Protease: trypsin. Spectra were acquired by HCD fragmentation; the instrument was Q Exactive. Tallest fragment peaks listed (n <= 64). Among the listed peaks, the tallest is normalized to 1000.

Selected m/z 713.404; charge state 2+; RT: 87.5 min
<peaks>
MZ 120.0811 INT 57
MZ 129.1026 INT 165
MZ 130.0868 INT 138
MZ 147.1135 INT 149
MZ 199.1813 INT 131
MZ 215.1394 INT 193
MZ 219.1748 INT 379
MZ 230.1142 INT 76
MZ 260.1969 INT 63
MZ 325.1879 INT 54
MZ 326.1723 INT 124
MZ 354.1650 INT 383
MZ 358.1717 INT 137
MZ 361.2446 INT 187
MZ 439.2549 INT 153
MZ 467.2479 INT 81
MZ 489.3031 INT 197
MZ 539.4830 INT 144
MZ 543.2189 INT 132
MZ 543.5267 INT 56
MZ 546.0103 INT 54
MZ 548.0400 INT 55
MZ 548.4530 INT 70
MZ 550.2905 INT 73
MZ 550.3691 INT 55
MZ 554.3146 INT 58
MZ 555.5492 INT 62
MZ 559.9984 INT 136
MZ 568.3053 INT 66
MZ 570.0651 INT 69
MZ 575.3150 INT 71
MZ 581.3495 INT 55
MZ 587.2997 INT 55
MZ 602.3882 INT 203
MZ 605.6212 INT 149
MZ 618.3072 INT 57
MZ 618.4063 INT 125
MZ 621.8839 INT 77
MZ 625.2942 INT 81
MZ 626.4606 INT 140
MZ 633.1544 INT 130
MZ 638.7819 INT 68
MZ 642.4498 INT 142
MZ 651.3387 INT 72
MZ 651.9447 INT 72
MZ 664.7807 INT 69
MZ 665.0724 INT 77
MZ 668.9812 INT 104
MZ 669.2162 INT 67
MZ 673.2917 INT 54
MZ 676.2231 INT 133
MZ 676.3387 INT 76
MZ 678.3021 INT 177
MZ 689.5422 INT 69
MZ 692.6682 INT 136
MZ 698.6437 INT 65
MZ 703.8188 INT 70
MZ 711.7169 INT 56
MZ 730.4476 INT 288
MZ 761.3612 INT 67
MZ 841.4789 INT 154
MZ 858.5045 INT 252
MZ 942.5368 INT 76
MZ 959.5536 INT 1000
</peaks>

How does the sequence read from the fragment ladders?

The 2+ precursor at m/z 713.404 corresponds to a neutral mass of 1424.793 Da.

Series: y; read from: C-terminus; start: water plus a proton (19.018):
y1 147.1135: +128.0957 = K
y2 260.1969: +113.0834 = L/I
y3 361.2446: +101.0477 = T
y4 489.3031: +128.0585 = Q
y5 602.3882: +113.0851 = L/I
y6 730.4476: +128.0594 = Q
y7 858.5045: +128.0569 = Q
y8 959.5536: +101.0491 = T
What is left from the last y ion to MH+: 466.25 = an unresolved gap

The b series is read from the N-terminus and starts from a proton (1.007):
b 354.1650: +353.1577 = an unresolved gap
b 467.2479: +113.0829 = L/I

What the steps support is (353.1577 Da)LTQQLQTLK; they leave the rest open. L stands for leucine or isoleucine, which have the same mass.

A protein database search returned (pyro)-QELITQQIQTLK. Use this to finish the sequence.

The gap of 353.1577 is (pyro)-QEL, calculated 353.159.
Whole peptide: calculated 1424.787 Da, measured 1424.793.

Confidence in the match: 99%
Peaks accounted for:
y1-H2O: 129.1026
y1-NH3: 130.0868
y1: 147.1135
internal-IT: 215.1394
internal-TQ: 230.1142
y2: 260.1969
a3: 326.1723
b3: 354.1650
internal-TQQ: 358.1717
y3: 361.2446
a4: 439.2549
b4: 467.2479
y4: 489.3031
b5-H2O: 550.2905
y5: 602.3882
y6: 730.4476
y7-NH3: 841.4789
y7: 858.5045
y8: 959.5536